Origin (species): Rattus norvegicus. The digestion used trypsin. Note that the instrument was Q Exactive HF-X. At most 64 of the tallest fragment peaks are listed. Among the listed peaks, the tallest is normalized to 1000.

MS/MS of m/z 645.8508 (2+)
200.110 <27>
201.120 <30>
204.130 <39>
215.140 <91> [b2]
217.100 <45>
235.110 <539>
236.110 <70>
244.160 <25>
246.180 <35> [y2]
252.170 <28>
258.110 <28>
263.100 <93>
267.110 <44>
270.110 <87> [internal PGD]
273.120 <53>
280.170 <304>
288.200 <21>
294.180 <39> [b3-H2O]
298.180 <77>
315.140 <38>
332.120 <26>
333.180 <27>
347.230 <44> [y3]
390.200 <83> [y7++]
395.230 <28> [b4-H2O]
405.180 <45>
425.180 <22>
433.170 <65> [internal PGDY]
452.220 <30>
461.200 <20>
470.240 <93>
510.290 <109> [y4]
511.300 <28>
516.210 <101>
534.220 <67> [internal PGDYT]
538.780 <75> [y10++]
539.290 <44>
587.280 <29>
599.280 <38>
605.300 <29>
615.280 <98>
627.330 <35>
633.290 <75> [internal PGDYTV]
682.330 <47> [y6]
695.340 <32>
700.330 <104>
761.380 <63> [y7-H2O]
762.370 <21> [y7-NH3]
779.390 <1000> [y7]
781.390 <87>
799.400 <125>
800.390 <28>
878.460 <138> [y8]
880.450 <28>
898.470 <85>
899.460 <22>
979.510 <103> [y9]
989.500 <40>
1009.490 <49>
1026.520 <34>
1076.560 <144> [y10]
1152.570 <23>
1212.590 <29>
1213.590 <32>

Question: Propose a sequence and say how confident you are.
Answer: TLPTVPGDYTVK
Confidence in the match: 0.99

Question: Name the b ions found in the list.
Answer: b2.

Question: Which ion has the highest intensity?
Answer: The m/z 779.390 peak is y7, meaning the last 7 residues (PGDYTVK), charge 1+.

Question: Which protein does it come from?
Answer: Alpha-2-macroglobulin (A2m, P06238), residues 1302 to 1313 (shared; other genes: 1).